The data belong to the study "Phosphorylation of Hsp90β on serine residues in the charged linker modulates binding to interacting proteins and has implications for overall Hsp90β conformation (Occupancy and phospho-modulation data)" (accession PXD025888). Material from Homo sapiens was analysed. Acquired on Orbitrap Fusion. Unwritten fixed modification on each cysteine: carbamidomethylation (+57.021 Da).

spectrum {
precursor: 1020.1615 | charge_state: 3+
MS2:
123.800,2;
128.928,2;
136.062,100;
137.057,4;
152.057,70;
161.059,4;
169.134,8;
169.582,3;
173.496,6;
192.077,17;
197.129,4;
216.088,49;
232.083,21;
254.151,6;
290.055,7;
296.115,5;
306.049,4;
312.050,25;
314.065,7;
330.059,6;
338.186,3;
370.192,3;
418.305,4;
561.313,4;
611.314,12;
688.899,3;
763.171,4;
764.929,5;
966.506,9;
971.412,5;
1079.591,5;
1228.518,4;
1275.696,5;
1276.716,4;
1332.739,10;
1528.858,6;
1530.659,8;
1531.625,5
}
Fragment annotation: none made
Candidate: no peptide assigned
Neutral mass: 3057.463 Da